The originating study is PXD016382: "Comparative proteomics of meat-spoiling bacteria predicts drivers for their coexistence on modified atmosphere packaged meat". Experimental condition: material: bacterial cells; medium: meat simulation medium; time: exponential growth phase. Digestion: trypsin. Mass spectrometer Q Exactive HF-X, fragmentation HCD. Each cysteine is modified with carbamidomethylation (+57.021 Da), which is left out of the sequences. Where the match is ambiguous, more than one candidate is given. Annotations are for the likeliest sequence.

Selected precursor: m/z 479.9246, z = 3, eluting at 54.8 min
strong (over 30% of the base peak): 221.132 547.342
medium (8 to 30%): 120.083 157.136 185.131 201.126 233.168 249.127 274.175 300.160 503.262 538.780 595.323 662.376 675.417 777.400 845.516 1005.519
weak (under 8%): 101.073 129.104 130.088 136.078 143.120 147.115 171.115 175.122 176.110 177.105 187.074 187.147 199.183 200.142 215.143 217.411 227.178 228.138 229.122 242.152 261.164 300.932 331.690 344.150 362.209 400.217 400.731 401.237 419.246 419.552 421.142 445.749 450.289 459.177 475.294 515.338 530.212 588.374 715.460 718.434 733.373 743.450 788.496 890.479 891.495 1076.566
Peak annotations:
147.12: y1
450.29: y3
547.34: y4
274.18: y4²⁺
662.38: y5
331.69: y5²⁺
777.40: y6
890.48: y7
445.75: y7²⁺
1005.52: y8
503.26: y8²⁺
538.78: y9²⁺
595.32: y10²⁺
249.13: b2
362.21: b3
129.10: y1-H2O
130.09: y1-NH3
221.13: a2
157.14: internal LA-CO
185.13: internal LA
187.07: internal AD
201.13: internal DL-CO
229.12: internal DL
233.17: internal FL-CO
261.16: internal FL
300.16: internal LAD
344.15: internal DLD
401.24: internal PFR
459.18: internal DLDD
120.08: Imm-F
Rank 1: TFLADLDDPFRK, secure, 99%
Elemental formula: C66H100N16O20
Calculated monoisotopic mass: 1436.7300 Da
Mass error: +15.3 ppm
Explained intensity: 74%
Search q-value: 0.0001
Source protein: 2'3' and 3'5' cyclic nucleotide monophosphates phosphodiesterase involved in biofilm formation (pdeB, A0A1D2KHD5)
Measured neutral mass: 1436.752 Da
Order not shown by the fragments: T1-F2, F10-R11